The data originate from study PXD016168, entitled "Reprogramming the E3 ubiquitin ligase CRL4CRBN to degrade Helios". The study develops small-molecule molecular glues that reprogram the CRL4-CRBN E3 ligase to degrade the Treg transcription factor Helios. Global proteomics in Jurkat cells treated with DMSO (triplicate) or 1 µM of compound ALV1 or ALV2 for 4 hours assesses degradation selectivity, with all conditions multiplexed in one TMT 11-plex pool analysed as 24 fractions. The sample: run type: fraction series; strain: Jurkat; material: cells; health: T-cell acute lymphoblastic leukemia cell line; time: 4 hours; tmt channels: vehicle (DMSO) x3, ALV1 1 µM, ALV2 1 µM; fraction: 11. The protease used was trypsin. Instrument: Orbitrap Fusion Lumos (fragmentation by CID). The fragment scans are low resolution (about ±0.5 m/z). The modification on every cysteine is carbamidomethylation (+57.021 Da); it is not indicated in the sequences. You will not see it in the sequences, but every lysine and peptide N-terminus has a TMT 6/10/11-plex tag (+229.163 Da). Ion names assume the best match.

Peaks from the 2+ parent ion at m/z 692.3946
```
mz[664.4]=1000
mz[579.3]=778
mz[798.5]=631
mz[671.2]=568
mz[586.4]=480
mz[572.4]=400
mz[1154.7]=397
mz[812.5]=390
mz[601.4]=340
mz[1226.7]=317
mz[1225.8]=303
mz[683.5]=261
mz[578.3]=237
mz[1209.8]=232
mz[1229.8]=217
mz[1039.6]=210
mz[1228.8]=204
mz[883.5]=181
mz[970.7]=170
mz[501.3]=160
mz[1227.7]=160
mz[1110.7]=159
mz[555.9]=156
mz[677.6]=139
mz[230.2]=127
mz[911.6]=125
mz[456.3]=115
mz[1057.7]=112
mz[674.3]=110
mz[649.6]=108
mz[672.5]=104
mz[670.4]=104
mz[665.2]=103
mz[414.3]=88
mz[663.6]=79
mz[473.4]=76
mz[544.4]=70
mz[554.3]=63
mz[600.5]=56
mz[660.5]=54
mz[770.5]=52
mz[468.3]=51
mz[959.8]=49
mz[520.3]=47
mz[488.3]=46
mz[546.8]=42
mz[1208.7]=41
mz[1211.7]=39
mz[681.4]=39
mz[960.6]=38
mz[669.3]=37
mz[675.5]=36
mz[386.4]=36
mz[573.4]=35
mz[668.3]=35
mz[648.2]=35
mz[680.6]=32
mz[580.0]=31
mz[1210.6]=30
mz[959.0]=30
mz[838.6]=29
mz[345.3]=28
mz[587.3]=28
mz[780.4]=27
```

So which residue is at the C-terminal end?
R = arginine.

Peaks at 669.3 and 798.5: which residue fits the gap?
A gap of 129.2 fits glutamate (E), residue mass 129.0.

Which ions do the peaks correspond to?
  345.3 y3
  586.4 y5
  812.5 y7
  883.5 y8
  970.7 y9
  1057.7 y10
  414.3 b2
  501.3 b3
  572.4 b4
  669.3 b5
  798.5 b6
  911.6 b7
  1039.6 b8
  1110.7 b9
  1209.8 b10
  456.3 y4-NH3
  554.3 b4-H2O
  780.4 b6-H2O
  386.4 a2
  544.4 a4
  770.5 a6
  683.5 p-H2O++
  573.4 b4 iso1
  587.3 y5 iso1
  1210.6 b10 iso1

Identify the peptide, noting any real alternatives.
PSSAPELQAVR - 0.99

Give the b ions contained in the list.
b2, b3, b4, b5, b6, b7, b8, b9 and b10.

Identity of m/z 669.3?
Ion: b5. m/z: 669.3. Corresponds to the first 5 residues (PSSAP), charge 1+.